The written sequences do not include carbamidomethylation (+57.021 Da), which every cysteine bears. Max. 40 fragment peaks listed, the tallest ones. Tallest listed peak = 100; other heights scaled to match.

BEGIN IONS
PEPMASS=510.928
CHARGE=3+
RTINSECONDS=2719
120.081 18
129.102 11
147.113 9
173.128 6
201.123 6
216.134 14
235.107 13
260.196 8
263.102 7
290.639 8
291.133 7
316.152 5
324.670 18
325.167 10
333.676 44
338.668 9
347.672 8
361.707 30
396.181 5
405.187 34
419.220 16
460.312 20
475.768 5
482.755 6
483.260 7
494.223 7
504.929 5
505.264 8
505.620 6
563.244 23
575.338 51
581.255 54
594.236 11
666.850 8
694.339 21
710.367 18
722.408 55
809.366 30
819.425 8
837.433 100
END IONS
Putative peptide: SKYDSLDFDSLLK 99%
Theoretical neutral mass: 1529.7613 Da | Intensity explained: 79% | Measured neutral mass: 1529.762 Da | Residues whose order the peaks leave open: S1-K2, Y3-D4, S10-L11
Fragment matches: imm(F) (120.081), y1-H2O (129.102), y1 (147.113), int SL-CO (173.128), int SL (201.123), b2 (216.134), int DF-CO (235.107), y2 (260.196), int DF (263.102), b5++ (291.133), int DSL (316.152), b6-H2O++ (338.668), b6++ (347.672), y6++ (361.707), b7-H2O++ (396.181), b7++ (405.187), y7++ (419.220), y4 (460.312), b4 (494.223), b5-H2O (563.244), y5 (575.338), b5 (581.255), b6 (694.339), y6 (722.408), b7 (809.366), y7-H2O (819.425), y7 (837.433)

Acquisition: Sample conditions: run type: standard. The experiment used HCD for fragmentation. The sample consists of synthetic peptides.